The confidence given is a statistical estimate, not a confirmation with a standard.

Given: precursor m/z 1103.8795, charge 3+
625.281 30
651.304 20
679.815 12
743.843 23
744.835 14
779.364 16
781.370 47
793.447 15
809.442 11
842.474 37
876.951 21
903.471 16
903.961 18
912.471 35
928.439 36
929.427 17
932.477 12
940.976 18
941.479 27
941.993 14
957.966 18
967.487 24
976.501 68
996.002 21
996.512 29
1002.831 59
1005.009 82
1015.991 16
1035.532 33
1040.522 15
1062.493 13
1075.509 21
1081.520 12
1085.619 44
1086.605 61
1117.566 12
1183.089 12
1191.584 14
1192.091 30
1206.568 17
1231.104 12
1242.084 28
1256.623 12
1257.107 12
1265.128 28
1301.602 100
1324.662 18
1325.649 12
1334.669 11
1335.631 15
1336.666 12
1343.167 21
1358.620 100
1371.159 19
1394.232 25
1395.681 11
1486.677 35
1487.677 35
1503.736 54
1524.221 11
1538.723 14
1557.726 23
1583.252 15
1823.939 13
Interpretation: LLQ[Deamidated]N[Deamidated]VASVASMAHAPFIAGAGPEFFGVDEFSK, 45%
Observed mass: 3308.617 Da
Ion assignments:
- y5+, 625.281
- y11++, 651.304
- y12++, 679.815
- y14++, 743.843
- y15++, 779.364
- y7+, 781.370
- b8-H2O+, 809.442
- b17++, 876.951
- b18-H2O++, 903.471
- b18-NH3++, 903.961
- b18++, 912.471
- y8+, 928.439
- b19-NH3++, 932.477
- b19++, 940.976
- b19++ iso1, 941.479
- y18++, 957.966
- b20-H2O++, 967.487
- b20++, 976.501
- b21-H2O++, 996.002
- b21-H2O++ iso1, 996.512
- b21++, 1005.009
- y9+, 1075.509
- b24-NH3++, 1183.089
- b24++, 1191.584
- b24++ iso1, 1192.091
- y23++, 1206.568
- y24++, 1242.084
- b25-NH3++, 1256.623
- b25++, 1265.128
- y11+, 1301.602
- b13+, 1324.662
- b27-NH3++, 1334.669
- b27++, 1343.167
- y12+, 1358.620
- b14+, 1395.681
- y14+, 1486.677
- y14+ iso1, 1487.677
- b30++, 1538.723
- y15+, 1557.726
- b18+, 1823.939

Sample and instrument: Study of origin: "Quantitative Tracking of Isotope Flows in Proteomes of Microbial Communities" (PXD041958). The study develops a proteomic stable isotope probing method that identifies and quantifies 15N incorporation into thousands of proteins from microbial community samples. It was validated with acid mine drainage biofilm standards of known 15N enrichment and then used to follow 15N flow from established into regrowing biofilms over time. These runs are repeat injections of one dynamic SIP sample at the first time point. Recorded for this sample: organism: acid mine drainage microbial community; material: biofilm; time: time point 0; setting: laboratory bioreactor, 40 °C, aerobic. Peptides were generated by digestion with trypsin. The fragmentation method was CID, and the measurements were made on LTQ Orbitrap Velos.